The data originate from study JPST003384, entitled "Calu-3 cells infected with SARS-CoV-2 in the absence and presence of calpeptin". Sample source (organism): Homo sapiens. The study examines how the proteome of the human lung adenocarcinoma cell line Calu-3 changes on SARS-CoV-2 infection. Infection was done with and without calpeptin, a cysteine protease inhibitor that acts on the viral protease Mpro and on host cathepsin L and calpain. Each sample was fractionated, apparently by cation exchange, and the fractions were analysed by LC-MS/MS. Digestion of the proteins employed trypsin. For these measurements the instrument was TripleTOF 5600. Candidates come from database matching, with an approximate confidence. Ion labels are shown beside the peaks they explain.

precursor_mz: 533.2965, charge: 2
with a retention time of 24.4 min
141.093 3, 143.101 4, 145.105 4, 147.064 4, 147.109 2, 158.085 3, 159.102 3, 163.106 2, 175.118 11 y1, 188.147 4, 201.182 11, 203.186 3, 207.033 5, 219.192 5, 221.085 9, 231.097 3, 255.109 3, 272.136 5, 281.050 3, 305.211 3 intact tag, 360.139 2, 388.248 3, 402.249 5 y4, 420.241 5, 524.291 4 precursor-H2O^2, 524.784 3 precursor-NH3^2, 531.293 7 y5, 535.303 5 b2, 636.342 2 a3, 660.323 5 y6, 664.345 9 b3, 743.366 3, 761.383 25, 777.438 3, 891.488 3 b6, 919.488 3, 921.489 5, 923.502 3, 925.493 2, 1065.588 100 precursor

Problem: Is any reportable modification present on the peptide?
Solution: Yes, modified as follows: an iTRAQ 8-plex tag on the N-terminus.

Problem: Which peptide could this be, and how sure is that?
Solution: [iTRAQ8plex]-TEEAVGR, fairly high, 95%

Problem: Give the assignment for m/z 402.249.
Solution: What appears at m/z 402.249 is y4, namely the last 4 residues (AVGR), charge 1+.

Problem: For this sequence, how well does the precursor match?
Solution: By calculation the m/z is 533.2957, which means an error of +1.5 ppm.

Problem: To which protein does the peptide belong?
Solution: Serine/threonine-protein phosphatase 6 regulatory subunit 2 (PPP6R2, O75170), residues 861 to 867.